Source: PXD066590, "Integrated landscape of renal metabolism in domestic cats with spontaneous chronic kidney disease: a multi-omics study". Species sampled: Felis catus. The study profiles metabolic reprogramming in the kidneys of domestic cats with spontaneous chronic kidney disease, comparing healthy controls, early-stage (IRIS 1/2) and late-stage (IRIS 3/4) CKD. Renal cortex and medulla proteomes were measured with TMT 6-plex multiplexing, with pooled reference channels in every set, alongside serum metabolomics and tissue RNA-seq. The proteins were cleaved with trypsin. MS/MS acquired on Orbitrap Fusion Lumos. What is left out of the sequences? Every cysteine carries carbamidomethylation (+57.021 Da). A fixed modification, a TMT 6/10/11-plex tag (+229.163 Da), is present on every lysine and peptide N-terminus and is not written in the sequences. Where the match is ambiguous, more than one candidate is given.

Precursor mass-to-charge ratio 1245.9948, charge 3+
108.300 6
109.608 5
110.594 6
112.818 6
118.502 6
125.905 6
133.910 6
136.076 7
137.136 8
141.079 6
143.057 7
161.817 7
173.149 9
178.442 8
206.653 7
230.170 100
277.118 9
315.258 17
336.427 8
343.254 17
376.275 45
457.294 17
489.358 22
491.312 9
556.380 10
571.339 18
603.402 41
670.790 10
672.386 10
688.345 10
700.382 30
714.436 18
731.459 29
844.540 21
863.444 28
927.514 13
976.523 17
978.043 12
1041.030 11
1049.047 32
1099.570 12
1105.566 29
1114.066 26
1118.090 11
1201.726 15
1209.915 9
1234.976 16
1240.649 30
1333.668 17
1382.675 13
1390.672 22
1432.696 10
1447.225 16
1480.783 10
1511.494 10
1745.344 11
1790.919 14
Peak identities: 376.275 is y1 | 489.358 is y2 | 603.402 is y3 | 731.459 is y4 | 844.540 is y5 | 343.254 is b1 | 457.294 is b2 | 571.339 is b3 | 700.382 is b4 | 863.444 is b5 | 976.523 is b6 | 1105.566 is b7 | 1049.047 is b13^2 | 714.436 is y4-NH3 | 315.258 is a1 | 672.386 is a4 | 277.118 is FE internal | 136.076 is Y immonium | 230.170 is intact tag
Candidates, best first:
#1 LNNEYLELNYKEDEYFENIIQNLK (99%)
Molecular formula: C162[13C]12H266N35[15N]3O52
Theoretical neutral mass: 3734.9652 Da
Precursor error: -0.7 ppm
Bond coverage: 13 of 23
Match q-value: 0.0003